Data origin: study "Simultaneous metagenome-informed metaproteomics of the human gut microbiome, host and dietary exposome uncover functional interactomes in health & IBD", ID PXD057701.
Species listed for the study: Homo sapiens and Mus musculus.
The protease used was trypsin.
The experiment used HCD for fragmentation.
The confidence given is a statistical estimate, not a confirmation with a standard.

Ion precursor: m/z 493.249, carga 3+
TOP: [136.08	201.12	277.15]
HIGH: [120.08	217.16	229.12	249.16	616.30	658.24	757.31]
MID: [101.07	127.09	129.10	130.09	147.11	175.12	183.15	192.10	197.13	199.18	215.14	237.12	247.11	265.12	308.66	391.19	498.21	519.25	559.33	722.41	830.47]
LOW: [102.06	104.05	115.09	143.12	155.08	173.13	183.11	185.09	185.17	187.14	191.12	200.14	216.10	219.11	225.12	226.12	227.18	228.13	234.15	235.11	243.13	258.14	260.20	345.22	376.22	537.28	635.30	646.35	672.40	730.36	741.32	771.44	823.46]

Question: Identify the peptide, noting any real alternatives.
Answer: SPSSYLLNPQSER (99%)

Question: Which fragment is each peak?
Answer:
175.12 → y1
391.19 → y3
519.25 → y4
616.30 → y5
308.66 → y5^2
730.36 → y6
185.09 → b2
635.30 → b6
101.07 → Imm-Q
102.06 → Imm-E
136.08 → Imm-Y

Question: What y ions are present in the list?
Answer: y1, y3, y4, y5 and y6.

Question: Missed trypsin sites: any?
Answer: Missed sites: 0.

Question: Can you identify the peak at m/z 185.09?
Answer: m/z 185.09 is identified as b2, representing the first 2 residues (SP), charge 1+.

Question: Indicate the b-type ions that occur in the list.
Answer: b2 and b6.